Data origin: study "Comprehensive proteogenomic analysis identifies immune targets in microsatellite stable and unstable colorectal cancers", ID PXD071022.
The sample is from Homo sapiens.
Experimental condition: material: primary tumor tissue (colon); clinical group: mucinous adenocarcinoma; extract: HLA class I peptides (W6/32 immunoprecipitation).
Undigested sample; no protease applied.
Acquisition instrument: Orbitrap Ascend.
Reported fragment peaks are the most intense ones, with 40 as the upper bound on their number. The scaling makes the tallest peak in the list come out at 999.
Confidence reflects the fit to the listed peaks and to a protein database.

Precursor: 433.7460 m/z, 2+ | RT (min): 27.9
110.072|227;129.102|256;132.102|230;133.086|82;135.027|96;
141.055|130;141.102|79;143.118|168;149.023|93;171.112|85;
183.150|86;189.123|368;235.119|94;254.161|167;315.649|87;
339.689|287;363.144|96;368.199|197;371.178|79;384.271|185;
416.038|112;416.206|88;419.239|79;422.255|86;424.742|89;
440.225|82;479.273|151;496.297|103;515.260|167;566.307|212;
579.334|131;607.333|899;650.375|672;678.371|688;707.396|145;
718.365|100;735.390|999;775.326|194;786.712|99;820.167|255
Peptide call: RPPAGQAGL [0.99]
Theoretical neutral mass: 865.4770 Da; Precursor mass error: +0.5 ppm; Intensity explained: 63%; Bond coverage: 6 of 8; Order not fixed by the main ion series: R1-P2, P3-A4
Peak annotations:
- 132.102: y1
- 171.112: y2-H2O
- 189.123: y2
- 254.161: b2
- 339.689: b7++
- 368.199: b8++
- 422.255: b4
- 424.742: precursor-H2O++
- 479.273: b5
- 579.334: a6
- 607.333: b6
- 650.375: a7
- 678.371: b7
- 707.396: a8
- 718.365: b8-NH3
- 735.390: b8